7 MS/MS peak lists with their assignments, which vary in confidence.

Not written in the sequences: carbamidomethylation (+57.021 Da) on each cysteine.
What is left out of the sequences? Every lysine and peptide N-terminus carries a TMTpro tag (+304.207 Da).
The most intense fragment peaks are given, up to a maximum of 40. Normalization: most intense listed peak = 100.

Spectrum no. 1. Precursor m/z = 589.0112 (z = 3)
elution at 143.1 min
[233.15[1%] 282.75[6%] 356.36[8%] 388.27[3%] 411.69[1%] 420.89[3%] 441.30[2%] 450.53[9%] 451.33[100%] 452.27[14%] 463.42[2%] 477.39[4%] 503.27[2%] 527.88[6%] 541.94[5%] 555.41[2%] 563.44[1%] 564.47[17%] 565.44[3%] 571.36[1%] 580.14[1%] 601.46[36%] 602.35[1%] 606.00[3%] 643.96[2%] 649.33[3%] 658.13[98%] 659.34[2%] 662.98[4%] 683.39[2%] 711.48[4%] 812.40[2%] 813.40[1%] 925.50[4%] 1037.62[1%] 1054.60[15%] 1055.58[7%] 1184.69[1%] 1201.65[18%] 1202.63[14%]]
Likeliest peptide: LACYLEFLK
Assignment confidence: probable, 95%
PTMs: only the fixed ones
Elemental formula: C71[13C]14H135N13[15N]4O20S
Monoisotopic mass: 1764.0141 Da
Explained intensity: 88%
Bonds covered: 6 of 8
Order not fixed by the main ion series: L1-C3
Matched peaks: 451.33: y1, 564.47: y2, 282.75: y2(2+), 711.48: y3, 356.36: y3(2+), 420.89: y4(2+), 477.39: y5(2+), 649.33: b3, 812.40: b4, 925.50: b5, 1054.60: b6, 527.88: b6(2+), 1201.65: b7, 601.46: b7(2+), 658.13: b8(2+), 452.27: y1 iso1, 565.44: y2 iso1, 813.40: b4 iso1, 1055.58: b6 iso1, 1202.63: b7 iso1

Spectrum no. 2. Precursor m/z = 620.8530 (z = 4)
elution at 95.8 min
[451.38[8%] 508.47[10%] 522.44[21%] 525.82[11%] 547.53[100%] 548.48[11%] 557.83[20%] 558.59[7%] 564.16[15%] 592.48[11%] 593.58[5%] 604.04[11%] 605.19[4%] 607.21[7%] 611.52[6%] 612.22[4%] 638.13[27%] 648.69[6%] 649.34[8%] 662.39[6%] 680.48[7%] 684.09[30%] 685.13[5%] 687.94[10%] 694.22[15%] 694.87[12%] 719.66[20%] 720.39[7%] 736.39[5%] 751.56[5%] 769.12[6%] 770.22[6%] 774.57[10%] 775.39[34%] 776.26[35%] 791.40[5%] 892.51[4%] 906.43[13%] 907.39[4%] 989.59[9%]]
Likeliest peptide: DLEEDHACIPIKK
Assignment confidence: confident, 98%
PTMs: only the fixed ones
Elemental formula: C91[13C]21H185N21[15N]6O32S
Monoisotopic mass: 2479.3926 Da
Explained intensity: 59%
Bonds covered: 9 of 12
Order not fixed by the main ion series: L2-E3, P10-K12
Matched peaks: 451.38: y1, 547.53: y4(2+), 604.04: y5(2+), 684.09: y6(2+), 719.66: y7(2+), 525.82: y8(3+), 564.16: y9(3+), 687.94: y12(3+), 662.39: b3, 791.40: b4, 906.43: b5, 522.44: b6(2+), 557.83: b7(2+), 638.13: b8(2+), 694.22: b9(2+), 907.39: b5 iso1

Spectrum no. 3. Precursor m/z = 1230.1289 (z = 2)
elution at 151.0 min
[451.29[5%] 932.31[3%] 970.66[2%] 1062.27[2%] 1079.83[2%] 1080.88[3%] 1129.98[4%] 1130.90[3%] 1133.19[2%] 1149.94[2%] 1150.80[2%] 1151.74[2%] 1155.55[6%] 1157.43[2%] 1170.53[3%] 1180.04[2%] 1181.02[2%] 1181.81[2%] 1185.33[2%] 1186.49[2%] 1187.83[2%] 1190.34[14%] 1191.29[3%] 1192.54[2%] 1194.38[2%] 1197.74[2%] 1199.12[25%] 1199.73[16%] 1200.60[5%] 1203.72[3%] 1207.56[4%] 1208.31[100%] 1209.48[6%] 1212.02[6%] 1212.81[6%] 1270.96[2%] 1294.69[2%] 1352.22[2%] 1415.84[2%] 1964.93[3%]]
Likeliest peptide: none found

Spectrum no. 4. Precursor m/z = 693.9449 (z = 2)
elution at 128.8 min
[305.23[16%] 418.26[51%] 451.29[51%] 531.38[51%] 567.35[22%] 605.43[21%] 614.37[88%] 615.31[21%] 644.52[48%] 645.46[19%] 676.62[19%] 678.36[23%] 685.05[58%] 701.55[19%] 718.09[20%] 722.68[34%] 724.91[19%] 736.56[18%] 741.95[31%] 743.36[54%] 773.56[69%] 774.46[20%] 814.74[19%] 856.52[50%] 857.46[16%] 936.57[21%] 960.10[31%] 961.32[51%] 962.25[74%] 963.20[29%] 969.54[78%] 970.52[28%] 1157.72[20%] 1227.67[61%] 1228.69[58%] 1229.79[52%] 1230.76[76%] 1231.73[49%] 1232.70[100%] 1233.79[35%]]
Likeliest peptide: not identified

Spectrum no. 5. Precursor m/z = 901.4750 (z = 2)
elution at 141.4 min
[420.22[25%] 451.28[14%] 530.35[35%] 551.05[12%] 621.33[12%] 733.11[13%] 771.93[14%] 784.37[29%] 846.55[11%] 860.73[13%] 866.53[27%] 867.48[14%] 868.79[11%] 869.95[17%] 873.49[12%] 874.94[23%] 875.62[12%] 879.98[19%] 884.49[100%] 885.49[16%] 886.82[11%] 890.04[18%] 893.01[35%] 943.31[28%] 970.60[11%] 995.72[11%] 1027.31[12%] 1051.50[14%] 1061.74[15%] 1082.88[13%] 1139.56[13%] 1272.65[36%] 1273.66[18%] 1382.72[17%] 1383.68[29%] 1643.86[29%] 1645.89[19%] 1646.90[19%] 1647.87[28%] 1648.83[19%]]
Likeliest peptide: DMLTQTYDLIER
Assignment confidence: possible, 45%
Matched peaks: 530.35: y4, 1382.72: y11, 420.22: b1, 1272.65: b8, 875.62: b5-H2O, 1139.56: b7-H2O, 1273.66: b8 iso1

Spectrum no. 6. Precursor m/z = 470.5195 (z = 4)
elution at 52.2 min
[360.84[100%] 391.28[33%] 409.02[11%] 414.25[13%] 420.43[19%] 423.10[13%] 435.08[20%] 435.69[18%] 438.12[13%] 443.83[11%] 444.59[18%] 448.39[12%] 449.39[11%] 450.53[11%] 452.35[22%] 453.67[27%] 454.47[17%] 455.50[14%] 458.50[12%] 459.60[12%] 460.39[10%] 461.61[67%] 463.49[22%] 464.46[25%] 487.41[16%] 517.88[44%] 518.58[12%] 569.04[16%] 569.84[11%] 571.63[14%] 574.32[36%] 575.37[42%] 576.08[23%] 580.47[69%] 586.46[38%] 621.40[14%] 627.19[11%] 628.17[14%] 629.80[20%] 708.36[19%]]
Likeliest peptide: unidentified

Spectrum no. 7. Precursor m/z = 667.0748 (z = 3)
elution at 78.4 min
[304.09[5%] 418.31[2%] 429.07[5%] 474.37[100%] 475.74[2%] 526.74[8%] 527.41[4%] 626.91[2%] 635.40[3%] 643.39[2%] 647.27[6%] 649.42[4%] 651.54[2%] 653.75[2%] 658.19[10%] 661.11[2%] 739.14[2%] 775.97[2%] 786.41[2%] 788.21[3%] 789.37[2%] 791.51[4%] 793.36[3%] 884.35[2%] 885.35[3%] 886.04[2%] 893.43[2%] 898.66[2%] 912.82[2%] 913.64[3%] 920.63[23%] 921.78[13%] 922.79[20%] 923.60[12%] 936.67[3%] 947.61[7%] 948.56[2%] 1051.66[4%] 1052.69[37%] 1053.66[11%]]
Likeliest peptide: unknown

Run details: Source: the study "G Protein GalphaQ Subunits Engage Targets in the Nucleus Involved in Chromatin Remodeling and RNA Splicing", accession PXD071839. The sample under study is from Homo sapiens. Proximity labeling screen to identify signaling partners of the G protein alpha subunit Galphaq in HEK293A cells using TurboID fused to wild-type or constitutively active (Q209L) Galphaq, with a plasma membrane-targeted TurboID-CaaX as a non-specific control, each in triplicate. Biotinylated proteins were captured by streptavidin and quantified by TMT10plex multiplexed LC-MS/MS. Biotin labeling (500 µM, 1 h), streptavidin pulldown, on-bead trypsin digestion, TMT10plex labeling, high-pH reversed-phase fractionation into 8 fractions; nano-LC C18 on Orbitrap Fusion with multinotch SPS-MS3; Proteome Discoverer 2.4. Experimental condition: strain: HEK293A; material: cells; extract: streptavidin pulldown of biotinylated proteins; multiplexed conditions: Galphaq(Q209L)-TurboID, Galphaq(wild type)-TurboID, TurboID-CaaX control. Digestion protease: trypsin. Instrument: Orbitrap Fusion (fragmentation by CID). The fragment scans are low resolution (about ±0.5 m/z).